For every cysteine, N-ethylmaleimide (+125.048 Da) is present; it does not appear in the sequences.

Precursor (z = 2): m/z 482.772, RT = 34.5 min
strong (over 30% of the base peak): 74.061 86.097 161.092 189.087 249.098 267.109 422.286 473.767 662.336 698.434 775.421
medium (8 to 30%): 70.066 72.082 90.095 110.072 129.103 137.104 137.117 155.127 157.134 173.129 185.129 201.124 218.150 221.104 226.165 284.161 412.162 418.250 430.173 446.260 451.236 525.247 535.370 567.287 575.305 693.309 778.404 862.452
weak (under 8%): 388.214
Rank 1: EHYLPVAK[Label:13C(6)15N(2)] [almost certain]
Modified residues: a heavy SILAC label on K8 | Elemental formula: C39[13C]6H69N9[15N]2O12 | Calculated monoisotopic mass: 963.5269 Da | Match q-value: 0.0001 | Measured neutral mass: 963.529 Da | Order not shown by the fragments: P5-V6
Assignments:
- 70.066: Imm-P
- 72.082: Imm-V
- 86.097: Imm-L/I
- 110.072: Imm-H
- 137.117: y1-H2O
- 155.127: y1
- 226.165: y2
- 249.098: b2-H2O
- 267.109: b2
- 412.162: b3-H2O
- 418.250: y7++
- 422.286: y4
- 430.173: b3
- 473.767: parent-H2O++
- 525.247: b4-H2O
- 535.370: y5
- 698.434: y6

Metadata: The biological material was derived from Drosophila melanogaster. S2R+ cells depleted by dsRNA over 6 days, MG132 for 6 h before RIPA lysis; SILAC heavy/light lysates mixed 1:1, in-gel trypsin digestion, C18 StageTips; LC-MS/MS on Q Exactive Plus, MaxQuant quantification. Experimental condition: strain: S2R+; material: cells; silac mix: Hakai knockdown (heavy) vs lacZ control knockdown (light), forward. The protein sample was treated with trypsin for digestion. The measurements used Q Exactive Plus as the mass spectrometer and HCD for fragmentation.